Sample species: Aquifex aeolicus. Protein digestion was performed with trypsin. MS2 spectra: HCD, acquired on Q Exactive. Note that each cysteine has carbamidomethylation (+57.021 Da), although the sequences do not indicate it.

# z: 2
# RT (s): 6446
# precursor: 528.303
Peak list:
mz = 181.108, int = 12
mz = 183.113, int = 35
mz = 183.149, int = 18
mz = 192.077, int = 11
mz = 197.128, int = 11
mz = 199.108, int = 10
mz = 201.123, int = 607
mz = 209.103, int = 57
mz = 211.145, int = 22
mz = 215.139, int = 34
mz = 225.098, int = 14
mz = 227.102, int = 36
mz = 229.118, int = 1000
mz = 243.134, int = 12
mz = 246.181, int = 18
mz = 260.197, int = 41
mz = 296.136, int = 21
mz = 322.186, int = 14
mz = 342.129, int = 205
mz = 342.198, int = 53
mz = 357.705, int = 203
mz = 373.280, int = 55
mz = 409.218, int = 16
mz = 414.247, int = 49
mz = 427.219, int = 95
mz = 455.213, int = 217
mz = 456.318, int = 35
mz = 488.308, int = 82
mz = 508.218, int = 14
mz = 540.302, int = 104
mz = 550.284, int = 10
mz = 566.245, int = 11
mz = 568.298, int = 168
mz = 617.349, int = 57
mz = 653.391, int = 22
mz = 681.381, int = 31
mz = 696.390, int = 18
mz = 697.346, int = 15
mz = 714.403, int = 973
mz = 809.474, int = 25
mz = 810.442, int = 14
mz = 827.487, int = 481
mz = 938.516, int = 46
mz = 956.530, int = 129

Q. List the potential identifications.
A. VELPEDILK
Reliability: 99%

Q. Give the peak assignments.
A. 260.197 is y2 | 373.280 is y3 | 488.308 is y4 | 617.349 is y5 | 714.403 is y6 | 357.705 is y6^2+ | 827.487 is y7 | 414.247 is y7^2+ | 956.530 is y8 | 229.118 is b2 | 342.198 is b3 | 568.298 is b5 | 696.390 is y6-H2O | 809.474 is y7-H2O | 938.516 is y8-H2O | 550.284 is b5-H2O | 201.123 is a2 | 540.302 is a5 | 183.149 is LP-CO internal | 199.108 is PE-CO internal | 211.145 is LP internal | 215.139 is EL-CO internal | 227.102 is PE internal | 243.134 is EL internal | 342.129 is PED internal | 455.213 is LPED internal

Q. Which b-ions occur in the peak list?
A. b2, b3 and b5.